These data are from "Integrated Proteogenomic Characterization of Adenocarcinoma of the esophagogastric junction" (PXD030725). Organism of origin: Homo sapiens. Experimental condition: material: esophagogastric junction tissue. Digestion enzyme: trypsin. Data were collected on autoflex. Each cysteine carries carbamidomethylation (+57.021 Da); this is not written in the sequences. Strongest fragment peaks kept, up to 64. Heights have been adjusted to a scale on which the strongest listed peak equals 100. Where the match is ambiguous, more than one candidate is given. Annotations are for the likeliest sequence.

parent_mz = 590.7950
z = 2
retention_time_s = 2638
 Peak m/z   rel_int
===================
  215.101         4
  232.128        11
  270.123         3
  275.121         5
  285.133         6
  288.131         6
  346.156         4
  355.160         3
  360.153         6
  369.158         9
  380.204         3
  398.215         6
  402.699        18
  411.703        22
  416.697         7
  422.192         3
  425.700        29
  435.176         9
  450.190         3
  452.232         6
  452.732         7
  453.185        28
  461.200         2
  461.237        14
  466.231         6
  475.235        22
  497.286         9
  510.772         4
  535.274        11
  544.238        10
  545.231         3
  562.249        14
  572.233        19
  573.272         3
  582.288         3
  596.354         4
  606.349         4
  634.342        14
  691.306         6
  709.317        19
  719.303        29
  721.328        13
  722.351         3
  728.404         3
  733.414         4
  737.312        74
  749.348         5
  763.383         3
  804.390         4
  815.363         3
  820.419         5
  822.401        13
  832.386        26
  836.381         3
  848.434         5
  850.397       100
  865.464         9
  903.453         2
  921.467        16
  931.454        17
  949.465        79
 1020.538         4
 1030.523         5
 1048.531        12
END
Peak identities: {"y2": 232.128, "y6": 728.404, "y7": 865.464, "b3": 453.185, "b5": 737.312, "b5^2": 369.158, "b6": 850.397, "b6^2": 425.700, "b7": 949.465, "b7^2": 475.235, "b8": 1048.531, "y2-NH3": 215.101, "y7-NH3": 848.434, "b3-H2O": 435.176, "b4-H2O": 572.233, "b5-H2O": 719.303, "b5-H2O^2": 360.153, "b6-H2O": 832.386, "b6-H2O^2": 416.697, "b7-H2O": 931.454, "b7-H2O^2": 466.231, "b8-H2O": 1030.523, "a2": 288.131, "a5": 709.317, "a6": 822.401, "a7": 921.467, "a8": 1020.538, "parent-NH3^2": 582.288, "internal HF": 285.133, "internal HFL": 398.215, "internal HHF": 422.192, "internal WHH": 461.200, "internal HFLV": 497.286, "internal HHFL": 535.274}
Likeliest peptide: EWHHFLVVN
How sure: high, 99%
PTMs: none
Calculated monoisotopic mass: 1179.5825 Da
Precursor mass error: -6.0 ppm
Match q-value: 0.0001
Taxon: Homo sapiens
Neutral mass: 1179.575 Da